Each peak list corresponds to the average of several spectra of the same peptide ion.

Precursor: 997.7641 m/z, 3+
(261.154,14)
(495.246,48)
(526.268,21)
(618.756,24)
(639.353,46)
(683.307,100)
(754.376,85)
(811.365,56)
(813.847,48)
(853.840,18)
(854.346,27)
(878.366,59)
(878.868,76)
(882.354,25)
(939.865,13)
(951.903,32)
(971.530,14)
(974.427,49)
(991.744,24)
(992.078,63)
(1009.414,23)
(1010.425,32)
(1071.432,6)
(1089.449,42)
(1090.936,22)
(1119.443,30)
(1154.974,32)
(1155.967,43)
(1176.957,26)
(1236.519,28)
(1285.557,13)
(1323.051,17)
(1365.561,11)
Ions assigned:
mz,ion
261.154,y3
495.246,y5
683.307,y7
811.365,y8
974.427,y9
1089.449,y10
1236.519,y11
618.756,y11^2+
1365.561,y12
853.840,y15^2+
882.354,y16^2+
939.865,y17^2+
1119.443,y20^2+
1176.957,y21^2+
526.268,b4
639.353,b5
754.376,b6
1285.557,b11
813.847,b14^2+
878.366,b15^2+
951.903,b16^2+
1009.414,b17^2+
1090.936,b18^2+
1154.974,b19^2+
1071.432,y10-H2O
991.744,p-H2O^3+
992.078,p-NH3^3+
854.346,y15^2+ isotope
878.868,b15^2+ isotope
Proposed sequence: KNPWLDPFDDGPDEEFDYQGMFSGGK
Confidence: 99%
PTMs: none
Calculated monoisotopic mass: 2990.2705 Da
Share of listed intensity explained: 91%
Bonds covered: 14 of 25

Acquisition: Taxon: Zea mays. The technique used to fragment the peptides was CID.